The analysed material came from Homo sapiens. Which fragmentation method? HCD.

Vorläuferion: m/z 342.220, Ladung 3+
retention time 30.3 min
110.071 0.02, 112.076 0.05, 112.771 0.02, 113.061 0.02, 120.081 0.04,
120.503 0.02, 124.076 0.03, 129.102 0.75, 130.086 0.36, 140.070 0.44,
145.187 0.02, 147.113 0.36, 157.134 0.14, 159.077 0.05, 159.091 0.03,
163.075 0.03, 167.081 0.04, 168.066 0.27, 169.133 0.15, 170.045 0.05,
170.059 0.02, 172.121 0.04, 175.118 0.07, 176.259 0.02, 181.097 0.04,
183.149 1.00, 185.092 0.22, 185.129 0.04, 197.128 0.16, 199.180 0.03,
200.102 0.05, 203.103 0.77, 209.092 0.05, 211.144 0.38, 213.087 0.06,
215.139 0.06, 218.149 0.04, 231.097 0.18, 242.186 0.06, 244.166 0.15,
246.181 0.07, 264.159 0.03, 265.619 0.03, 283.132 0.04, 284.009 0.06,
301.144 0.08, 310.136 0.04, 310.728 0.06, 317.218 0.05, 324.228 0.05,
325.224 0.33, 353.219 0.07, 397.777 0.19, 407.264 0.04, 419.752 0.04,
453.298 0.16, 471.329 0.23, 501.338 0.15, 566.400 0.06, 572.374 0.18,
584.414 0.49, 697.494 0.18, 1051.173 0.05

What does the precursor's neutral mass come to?
1023.638 Da, obtained as 3 × (m/z − 1.00728).

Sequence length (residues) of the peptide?
Residue count: 9.

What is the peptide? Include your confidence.
1) TEPIIKPVK	0.90

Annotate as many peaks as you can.
129.102 y1-H2O+
130.086 y1-NH3+
147.113 y1+
172.121 y3++
203.103 a2+
213.087 b2-H2O+
231.097 b2+
246.181 y2+
310.136 b3-H2O+
324.228 PII internal
325.224 y3-H2O+
397.777 y7++
453.298 y8-H2O++
471.329 y4+
584.414 y5+
697.494 y6+